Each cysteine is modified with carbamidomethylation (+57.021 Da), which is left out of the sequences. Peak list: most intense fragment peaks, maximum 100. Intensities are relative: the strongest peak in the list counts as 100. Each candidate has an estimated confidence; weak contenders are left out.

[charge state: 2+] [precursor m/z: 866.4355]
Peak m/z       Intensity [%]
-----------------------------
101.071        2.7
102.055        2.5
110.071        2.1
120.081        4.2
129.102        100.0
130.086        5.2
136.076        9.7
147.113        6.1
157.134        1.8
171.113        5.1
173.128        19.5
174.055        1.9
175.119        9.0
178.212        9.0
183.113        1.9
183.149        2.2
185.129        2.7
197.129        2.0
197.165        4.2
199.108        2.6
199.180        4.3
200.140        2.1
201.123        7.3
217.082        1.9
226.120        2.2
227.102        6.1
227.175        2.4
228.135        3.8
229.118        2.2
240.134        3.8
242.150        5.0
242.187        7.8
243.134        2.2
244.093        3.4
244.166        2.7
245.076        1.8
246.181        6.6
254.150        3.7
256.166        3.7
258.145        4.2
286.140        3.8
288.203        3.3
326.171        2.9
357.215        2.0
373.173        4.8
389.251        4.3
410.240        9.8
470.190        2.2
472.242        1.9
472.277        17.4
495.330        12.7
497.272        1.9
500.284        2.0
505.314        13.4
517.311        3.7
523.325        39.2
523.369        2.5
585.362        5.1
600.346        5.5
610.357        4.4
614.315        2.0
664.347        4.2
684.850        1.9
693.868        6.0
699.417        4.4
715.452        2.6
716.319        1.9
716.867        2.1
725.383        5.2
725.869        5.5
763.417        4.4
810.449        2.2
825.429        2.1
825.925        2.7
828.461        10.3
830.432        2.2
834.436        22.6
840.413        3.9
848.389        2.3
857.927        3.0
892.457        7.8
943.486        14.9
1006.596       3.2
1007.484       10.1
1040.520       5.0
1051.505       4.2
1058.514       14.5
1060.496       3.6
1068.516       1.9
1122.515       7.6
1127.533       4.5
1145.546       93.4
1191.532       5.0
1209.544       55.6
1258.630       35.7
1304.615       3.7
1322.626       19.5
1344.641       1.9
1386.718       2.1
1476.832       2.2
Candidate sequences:
1. (pyro)-QGIKISDDEVM(ox)QTIR - 0.99
Formula: C72H122N20O27S
Explained intensity: 58%
Order not shown by the fragments: Q1-I3
Fragment ions: y10-CH4SO at 1145.546, y10 at 1209.544, b5 at 523.325, y11-CH4SO at 1258.630, parent-CH4SO^2 at 834.436, y11 at 1322.626, y8-CH4SO at 943.486, y9-CH4SO at 1058.514, b5-H2O at 505.314, a5 at 495.330, y7-CH4SO at 828.461, y8 at 1007.484, b4 at 410.240, y1 at 175.119, y7 at 892.457, y9 at 1122.515, y12-CH4SO^2 at 693.868, y5-CH4SO at 600.346, y12^2 at 725.869, b7 at 725.383, a10 at 1040.520, y10-H2O at 1191.532, y6 at 763.417, y6-CH4SO at 699.417, b6 at 610.357, y3 at 389.251, y5 at 664.347, b10-NH3 at 1051.505, b8 at 840.413, y4 at 517.311, a3 at 254.150, y11-H2O at 1304.615, y2 at 288.203, parent-NH3^2 at 857.927, imm. Q at 101.071, imm. E at 102.055, y12-CH4SO at 1386.718, y12-H2O^2 at 716.867, y4-NH3 at 500.284, b10 at 1068.516

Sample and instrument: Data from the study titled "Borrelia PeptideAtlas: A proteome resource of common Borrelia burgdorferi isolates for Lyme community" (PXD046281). Organism of origin: Borreliella burgdorferi. Conditions of this sample: run type: fraction series; strain: B31-5A4; extract: total proteome, high pH reversed-phase fractionation; fraction: fraction 10.